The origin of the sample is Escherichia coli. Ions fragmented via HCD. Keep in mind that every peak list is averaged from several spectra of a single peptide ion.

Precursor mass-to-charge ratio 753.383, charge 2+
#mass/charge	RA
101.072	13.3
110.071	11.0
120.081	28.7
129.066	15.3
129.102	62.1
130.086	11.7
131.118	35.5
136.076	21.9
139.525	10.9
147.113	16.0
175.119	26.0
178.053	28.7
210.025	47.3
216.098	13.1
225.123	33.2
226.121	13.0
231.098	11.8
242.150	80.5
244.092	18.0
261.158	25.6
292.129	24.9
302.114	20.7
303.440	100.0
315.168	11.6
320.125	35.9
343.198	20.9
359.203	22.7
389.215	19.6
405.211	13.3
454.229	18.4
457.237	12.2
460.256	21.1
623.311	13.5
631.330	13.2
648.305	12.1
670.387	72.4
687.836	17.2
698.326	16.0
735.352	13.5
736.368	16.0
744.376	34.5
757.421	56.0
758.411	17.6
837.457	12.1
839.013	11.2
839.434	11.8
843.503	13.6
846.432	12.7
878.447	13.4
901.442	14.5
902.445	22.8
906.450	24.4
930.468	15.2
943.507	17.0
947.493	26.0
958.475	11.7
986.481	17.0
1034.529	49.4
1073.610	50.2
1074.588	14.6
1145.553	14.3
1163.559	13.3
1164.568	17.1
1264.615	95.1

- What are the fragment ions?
  y1 +K = 147.113, y3 +GG = 261.158, y4 +Q = 389.215, y5 +A = 460.256, y7 +PL = 670.387, y8 +S = 757.421, y9 +W[Trp->Kynurenin] = 947.493, y10 +S = 1034.529, y11 +E = 1163.559, y12 +T = 1264.615, b2 +IQ = 242.150, b3 +T = 343.198, y1-H2O = 129.102, y1-NH3 = 130.086, y9-NH3 = 930.468, y11-H2O = 1145.553, y13-H2O 2+ = 687.836, b2-NH3 = 225.123, b4-H2O = 454.229, precursor-H2O 2+ = 744.376, imm(Q) = 101.072, y8 13C = 758.411, y11 13C = 1164.568

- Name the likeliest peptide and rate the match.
  IQTESW[Trp->Kynurenin]SPLAQGGK, probability 0.99

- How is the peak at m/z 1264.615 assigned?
  m/z: 1264.615 | Ion: y12 | Description: the last 12 residues (TESWSPLAQGGK), charge 1+